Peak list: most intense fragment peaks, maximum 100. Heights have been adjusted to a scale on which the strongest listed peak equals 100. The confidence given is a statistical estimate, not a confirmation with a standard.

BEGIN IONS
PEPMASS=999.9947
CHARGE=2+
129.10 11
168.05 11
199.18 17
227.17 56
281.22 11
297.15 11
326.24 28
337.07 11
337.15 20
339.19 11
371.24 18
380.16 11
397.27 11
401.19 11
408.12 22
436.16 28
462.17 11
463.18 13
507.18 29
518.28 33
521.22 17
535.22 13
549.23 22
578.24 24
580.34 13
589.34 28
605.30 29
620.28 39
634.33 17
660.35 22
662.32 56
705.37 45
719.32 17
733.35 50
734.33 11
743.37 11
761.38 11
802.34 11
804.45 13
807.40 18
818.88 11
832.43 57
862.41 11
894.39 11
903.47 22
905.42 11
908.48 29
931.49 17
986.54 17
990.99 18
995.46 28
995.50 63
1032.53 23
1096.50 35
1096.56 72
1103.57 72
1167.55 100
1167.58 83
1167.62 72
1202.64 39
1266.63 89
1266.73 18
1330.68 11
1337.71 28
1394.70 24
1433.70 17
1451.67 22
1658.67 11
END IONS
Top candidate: IIVAC[Trioxidation]GGAVATSTM[Oxidation]AAEEIK (strong)
Modifications: trioxidation on C5 and oxidation on M14
Formula: C82H143N21O32S2
Theoretical neutral mass: 1997.9649 Da
Precursor error: +5.0 ppm
Matched intensity: 41%
Bond coverage: 11 of 19
Source protein: PTS system galactitol-specific EIIB component (gatB, P0A436)
Residues: 5-24
Organism: Escherichia coli
Stretches of unproven order: A4-G6, S12-T13, E17-K20
Assigned peaks: y11 at 1167.55 | y12 at 1266.63 | b9 at 832.43 | b2 at 227.17 | b7 at 662.32 | b8 at 733.35 | y10 at 1096.50 | y4 at 518.28 | b6 at 605.30 | y9 at 995.46 | b3 at 326.24 | y14 at 1394.70 | b10 at 903.47 | y6 at 660.35 | y3-H2O at 371.24 | y7 at 807.40 | parent-H2O++ at 990.99 | y15-H2O at 1433.70 | a2 at 199.18 | a7 at 634.33 | y1-H2O at 129.10 | y14-CH4SO at 1330.68

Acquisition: The sample material stems from Escherichia coli. Conditions of this sample: extract: phosphopeptide enrichment. Enzyme used for proteolysis: trypsin. The spectra were recorded on TripleTOF 5600.